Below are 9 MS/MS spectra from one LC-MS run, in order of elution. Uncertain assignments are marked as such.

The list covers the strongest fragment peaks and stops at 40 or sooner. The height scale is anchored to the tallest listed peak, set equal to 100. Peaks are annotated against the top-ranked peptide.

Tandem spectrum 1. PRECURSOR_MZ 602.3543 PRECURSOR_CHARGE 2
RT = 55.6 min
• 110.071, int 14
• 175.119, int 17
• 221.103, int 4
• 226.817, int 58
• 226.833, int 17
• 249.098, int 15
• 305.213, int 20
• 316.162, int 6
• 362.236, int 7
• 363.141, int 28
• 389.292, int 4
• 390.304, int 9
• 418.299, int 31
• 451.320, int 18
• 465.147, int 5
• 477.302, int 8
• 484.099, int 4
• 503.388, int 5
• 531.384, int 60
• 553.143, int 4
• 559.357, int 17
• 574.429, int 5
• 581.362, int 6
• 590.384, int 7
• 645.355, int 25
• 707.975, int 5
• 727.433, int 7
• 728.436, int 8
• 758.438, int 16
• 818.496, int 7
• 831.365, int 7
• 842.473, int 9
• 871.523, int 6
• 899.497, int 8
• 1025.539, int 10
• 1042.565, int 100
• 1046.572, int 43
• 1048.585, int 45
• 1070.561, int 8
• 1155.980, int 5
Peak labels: 175.119: y1, 305.213: whole tag, 316.162: y3-NH3, 362.236: b1, 559.357: y5, 645.355: b4, 758.438: b5, 842.473: y8, 871.523: b6
Peptide: (+304.21)-GPGELLGTR, 0.98
Theoretical neutral mass: 1202.6944 Da; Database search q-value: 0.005

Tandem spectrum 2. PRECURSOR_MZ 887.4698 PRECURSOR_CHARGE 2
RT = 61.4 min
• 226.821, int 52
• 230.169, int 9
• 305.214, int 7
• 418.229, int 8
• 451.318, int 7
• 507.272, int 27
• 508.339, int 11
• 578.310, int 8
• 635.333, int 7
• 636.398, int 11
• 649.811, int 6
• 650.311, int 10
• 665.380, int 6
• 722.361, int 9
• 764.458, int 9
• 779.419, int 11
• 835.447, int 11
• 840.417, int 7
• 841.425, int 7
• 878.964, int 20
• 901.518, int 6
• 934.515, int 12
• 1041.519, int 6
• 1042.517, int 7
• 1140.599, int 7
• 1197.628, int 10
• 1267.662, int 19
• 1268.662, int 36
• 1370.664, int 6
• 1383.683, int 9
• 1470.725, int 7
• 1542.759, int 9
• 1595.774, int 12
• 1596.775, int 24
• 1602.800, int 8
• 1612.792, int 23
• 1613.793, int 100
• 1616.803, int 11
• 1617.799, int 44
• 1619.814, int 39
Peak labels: 305.214: whole tag, 507.272: b2, 578.310: b3, 635.333: b4, 722.361: b5, 835.447: b6, 840.417: y8, 934.515: b7, 1267.662: y13
Peptide: (+304.21)-SDAGSLVFTSSSVGR, 0.90
Theoretical neutral mass: 1772.9229 Da; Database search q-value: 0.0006

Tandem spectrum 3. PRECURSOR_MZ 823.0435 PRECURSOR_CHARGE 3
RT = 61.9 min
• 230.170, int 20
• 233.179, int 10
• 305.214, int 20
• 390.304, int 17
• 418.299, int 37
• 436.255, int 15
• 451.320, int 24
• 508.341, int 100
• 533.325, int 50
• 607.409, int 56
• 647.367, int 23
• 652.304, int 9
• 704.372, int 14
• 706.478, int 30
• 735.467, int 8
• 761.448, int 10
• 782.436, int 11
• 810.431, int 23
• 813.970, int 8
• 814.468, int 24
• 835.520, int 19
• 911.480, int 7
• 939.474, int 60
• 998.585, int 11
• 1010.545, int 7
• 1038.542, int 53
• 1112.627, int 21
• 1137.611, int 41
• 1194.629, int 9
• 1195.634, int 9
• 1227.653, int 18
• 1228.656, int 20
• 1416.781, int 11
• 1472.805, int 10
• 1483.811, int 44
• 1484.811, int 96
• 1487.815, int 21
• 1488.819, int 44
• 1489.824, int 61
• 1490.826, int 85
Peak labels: 305.214: whole tag, 436.255: b1, 652.304: y5, 704.372: b5
Peptide: (+304.21)-MPGGGFSAGTGGGNTFDGEYQR, 0.60
Probable second peptide in the scan: (+304.21)-IDNYEVVGK(+304.21), 2+, precursor 822.98. Ions: 451.320: y1, 508.341: y2, 533.325: b2, 607.409: y3, 647.367: b3, 706.478: y4, 810.431: b4, 835.520: y5, 939.474: b5, 998.585: y6, 1038.542: b6, 1112.627: y7, 1137.611: b7, 1194.629: b8, 1227.653: y8

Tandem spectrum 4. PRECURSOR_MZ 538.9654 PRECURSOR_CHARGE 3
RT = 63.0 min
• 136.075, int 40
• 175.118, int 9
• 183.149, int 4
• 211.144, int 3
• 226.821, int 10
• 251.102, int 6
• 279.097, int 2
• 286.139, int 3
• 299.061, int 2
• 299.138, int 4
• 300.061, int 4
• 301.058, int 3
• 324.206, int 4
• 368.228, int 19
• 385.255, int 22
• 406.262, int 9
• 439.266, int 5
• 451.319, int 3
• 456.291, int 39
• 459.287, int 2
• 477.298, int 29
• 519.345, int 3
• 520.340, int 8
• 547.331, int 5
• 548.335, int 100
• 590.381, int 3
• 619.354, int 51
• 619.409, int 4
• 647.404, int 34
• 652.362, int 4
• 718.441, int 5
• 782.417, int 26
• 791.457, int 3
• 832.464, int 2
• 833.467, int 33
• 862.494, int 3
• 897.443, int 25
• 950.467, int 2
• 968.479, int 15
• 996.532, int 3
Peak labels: 136.075: imm(Y), 175.118: y1, 183.149: internal-PI-CO, 211.144: internal-PI, 251.102: internal-DY-CO, 279.097: internal-DY, 286.139: internal-VAD, 368.228: y3-NH3, 385.255: y3, 406.262: b1, 439.266: y4-NH3, 456.291: y4, 459.287: b2-H2O, 477.298: b2, 520.340: a3, 548.335: b3, 619.354: y5, 619.409: a4, 647.404: b4, 718.441: b5, 782.417: y6, 833.467: b6, 897.443: y7, 950.467: y8-H2O, 968.479: y8, 996.532: b7
Peptide: (+304.21)-TAAVADYYAPIR, 0.99
Theoretical neutral mass: 1613.8738 Da; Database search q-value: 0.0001

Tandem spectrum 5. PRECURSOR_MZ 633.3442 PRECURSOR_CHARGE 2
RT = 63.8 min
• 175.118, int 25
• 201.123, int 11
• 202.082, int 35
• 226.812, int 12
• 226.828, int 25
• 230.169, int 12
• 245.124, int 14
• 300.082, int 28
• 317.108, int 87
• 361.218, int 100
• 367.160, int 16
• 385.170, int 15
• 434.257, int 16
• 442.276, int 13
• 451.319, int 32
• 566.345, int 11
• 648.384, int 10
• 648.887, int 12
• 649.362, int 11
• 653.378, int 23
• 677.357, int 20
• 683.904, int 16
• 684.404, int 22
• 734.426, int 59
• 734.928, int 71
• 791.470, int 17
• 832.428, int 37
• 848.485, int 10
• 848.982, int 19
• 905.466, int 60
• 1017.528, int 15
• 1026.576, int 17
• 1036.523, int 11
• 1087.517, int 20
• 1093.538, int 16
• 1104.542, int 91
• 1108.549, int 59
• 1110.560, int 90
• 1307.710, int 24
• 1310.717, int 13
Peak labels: 175.118: y1, 245.124: y2-NH3, 361.218: y3, 434.257: b1, 649.362: a3, 677.357: b3, 832.428: y7, 905.466: b5
Peptide: (+304.21)-EGWLDVSR, 0.98
Theoretical neutral mass: 1264.6736 Da; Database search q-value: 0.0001

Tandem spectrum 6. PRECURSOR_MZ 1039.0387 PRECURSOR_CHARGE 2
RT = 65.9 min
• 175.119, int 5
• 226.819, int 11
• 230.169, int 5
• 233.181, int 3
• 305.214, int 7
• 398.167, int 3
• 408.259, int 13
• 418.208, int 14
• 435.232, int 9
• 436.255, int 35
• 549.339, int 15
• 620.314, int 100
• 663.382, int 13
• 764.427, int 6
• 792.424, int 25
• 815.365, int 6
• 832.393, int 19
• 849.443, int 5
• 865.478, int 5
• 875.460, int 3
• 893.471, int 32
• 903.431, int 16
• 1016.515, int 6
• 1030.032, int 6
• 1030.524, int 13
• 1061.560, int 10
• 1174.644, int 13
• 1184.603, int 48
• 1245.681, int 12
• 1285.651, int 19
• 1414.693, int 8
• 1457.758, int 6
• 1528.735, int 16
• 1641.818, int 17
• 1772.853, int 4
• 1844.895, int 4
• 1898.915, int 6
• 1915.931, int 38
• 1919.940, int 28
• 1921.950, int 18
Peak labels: 175.119: y1, 305.214: whole tag, 398.167: internal-PDGQ, 408.259: a1, 418.208: y3-NH3, 435.232: y3, 436.255: b1, 549.339: b2, 620.314: y5, 663.382: b3, 764.427: a4, 792.424: b4, 815.365: y7-NH3, 832.393: y7, 865.478: a5, 875.460: b5-H2O, 893.471: b5, 903.431: y8, 1016.515: y9, 1030.032: parent-H2O++, 1030.524: parent-NH3++, 1061.560: b7, 1174.644: b8, 1184.603: y11, 1245.681: b9, 1285.651: y12, 1414.693: y13, 1457.758: b11, 1528.735: y14, 1641.818: y15
Peptide: (+304.21)-MLNETPALAPDGQPYR, 0.99
Theoretical neutral mass: 2076.0635 Da; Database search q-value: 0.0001

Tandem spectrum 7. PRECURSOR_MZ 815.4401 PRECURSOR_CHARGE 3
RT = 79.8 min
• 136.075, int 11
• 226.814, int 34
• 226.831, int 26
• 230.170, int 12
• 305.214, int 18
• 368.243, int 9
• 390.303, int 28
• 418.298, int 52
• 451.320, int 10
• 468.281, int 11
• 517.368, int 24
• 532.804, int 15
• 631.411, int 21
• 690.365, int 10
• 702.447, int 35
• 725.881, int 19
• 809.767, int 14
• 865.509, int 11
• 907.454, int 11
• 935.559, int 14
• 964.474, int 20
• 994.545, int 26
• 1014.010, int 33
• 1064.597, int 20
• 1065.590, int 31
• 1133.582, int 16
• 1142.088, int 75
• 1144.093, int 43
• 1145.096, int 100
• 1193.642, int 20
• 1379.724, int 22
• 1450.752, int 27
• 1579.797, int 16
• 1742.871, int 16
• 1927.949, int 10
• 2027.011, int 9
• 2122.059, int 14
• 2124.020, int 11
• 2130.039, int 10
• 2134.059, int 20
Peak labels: 136.075: imm(Y), 305.214: whole tag, 368.243: y3++, 390.303: a1, 418.298: b1, 468.281: y5++, 517.368: b2, 532.804: y6++, 631.411: b3, 690.365: y8++, 702.447: b4, 725.881: y9++, 809.767: parent-NH3+++, 865.509: b5, 907.454: y12++, 935.559: y5, 964.474: y13++, 994.545: b6, 1014.010: y14++, 1064.597: y6, 1065.590: b7, 1193.642: y7, 1379.724: y8, 1450.752: y9, 1579.797: y10, 1742.871: y11, 1927.949: y13, 2027.011: y14
Peptide: (+304.21)-IVNAYEAWEEAEQK(+304.21)R, 0.99
Theoretical neutral mass: 2443.2993 Da; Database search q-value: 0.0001

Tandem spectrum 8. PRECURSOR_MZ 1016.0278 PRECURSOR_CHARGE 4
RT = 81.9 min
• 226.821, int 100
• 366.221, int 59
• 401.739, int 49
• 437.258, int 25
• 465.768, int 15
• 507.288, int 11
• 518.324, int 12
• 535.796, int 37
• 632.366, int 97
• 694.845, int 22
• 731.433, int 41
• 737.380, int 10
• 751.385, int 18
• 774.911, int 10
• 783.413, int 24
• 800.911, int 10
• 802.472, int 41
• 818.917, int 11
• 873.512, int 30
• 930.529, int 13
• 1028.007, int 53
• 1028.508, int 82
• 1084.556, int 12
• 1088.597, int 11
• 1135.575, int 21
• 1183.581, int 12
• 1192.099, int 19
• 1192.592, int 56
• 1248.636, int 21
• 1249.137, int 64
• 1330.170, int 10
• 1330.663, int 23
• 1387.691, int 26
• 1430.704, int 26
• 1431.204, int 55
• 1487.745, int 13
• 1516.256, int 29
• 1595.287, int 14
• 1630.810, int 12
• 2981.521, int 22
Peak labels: 518.324: b3, 632.366: b4, 731.433: b5, 800.911: y13++, 802.472: b6, 873.512: b7, 930.529: b8, 1028.007: y17++, 1028.508: y17++ iso1, 1084.556: y18++, 1088.597: b10, 1183.581: y20-NH3++, 1192.099: y20++, 1248.636: y21++, 1330.170: y22++, 1330.663: y22++ iso1, 1430.704: y24++, 1431.204: y24++ iso1
Peptide: (+304.21)-GGVNVAAGTGISNYINTIPVEEQPEYPGNLELERR, 0.90
Theoretical neutral mass: 4060.0826 Da; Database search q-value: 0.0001

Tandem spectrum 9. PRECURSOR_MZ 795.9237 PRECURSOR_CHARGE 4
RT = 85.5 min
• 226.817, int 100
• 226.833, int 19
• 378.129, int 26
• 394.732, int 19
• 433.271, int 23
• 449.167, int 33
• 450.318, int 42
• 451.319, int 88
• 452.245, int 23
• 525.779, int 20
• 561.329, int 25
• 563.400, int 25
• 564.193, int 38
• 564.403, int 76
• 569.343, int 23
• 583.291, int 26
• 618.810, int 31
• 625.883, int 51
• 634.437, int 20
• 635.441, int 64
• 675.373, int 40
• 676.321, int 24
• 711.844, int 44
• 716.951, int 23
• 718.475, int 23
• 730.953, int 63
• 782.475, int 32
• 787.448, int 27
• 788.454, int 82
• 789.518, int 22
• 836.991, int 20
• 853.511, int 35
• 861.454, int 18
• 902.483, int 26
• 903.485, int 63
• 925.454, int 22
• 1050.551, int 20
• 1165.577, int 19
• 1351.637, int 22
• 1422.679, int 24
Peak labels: 569.343: b5++, 625.883: b6++, 730.953: b8++, 836.991: b10++, 861.454: y8-CH4SO, 925.454: y8
Peptide: (+304.21)-ADVDK(+304.21)LPIPDPEDELGYVM(+15.99)NAVR, 0.60
Probable second peptide in the scan: (+304.21)-QQNIDFDADALAM(+15.99)ALK(+304.21), 3+, precursor 796.76. Ions: 451.319: y1, 561.329: b2, 564.403: y2, 635.441: y3, 675.373: b3, 782.475: y4, 788.454: b4, 853.511: y5, 903.485: b5, 1050.551: b6, 1165.577: b7, 1351.637: b9, 1422.679: b10

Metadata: The sample was digested using trypsin. The measurements were made on Orbitrap Fusion Lumos.